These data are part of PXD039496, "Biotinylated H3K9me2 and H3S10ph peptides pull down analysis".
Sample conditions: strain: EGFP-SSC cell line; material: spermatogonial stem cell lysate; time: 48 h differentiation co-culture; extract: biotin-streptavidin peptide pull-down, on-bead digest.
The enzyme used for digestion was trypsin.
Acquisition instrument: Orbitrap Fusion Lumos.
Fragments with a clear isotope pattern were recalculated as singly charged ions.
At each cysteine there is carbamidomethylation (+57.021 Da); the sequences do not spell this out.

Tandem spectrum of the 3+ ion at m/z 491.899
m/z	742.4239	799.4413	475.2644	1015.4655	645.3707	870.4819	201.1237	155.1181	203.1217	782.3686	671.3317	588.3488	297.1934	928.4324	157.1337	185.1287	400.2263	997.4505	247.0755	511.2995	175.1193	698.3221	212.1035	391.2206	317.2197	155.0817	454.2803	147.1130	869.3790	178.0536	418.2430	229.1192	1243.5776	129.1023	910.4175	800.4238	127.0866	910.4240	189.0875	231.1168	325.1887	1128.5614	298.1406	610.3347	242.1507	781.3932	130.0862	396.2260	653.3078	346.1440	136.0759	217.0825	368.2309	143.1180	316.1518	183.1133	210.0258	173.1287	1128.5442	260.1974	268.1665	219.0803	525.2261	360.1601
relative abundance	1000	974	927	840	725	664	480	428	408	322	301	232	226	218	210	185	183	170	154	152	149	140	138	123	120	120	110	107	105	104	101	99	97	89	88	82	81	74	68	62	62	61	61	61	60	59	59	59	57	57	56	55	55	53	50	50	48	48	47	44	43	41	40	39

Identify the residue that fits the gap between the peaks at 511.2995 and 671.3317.
Gap: 160.0322 | Match: cysteine (C) with carbamidomethylation | Residue mass: 160.0306

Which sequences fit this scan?
VMDLSEQCGHGLK, high, 99%

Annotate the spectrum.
{"y_1-18": 129.1023, "y_1-17": 130.0862, "y_1": 147.1130, "a_2": 203.1217, "b_2": 231.1168, "y_2": 260.1974, "int DLS-18": 298.1406, "int DLS": 316.1518, "y_3": 317.2197, "b_3": 346.1440, "int MDL": 360.1601, "y_4": 454.2803, "y_5": 511.2995, "y_6": 671.3317, "y_7-17": 782.3686, "y_8-18": 910.4175, "y_8": 928.4324, "y_9-18": 997.4505, "y_9": 1015.4655, "y_10": 1128.5442, "y_11": 1243.5776}

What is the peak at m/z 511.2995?
The peak at m/z 511.2995 comes from y_5, that is, the last 5 residues (GHGLK), charge 1+.

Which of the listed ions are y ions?
y1, y2, y3, y4, y5, y6, y8, y9, y10 and y11.

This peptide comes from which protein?
GTP-binding protein 4 (Gtpbp4, Q99ME9), residues 254 to 266.

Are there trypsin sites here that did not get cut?
Count: 0.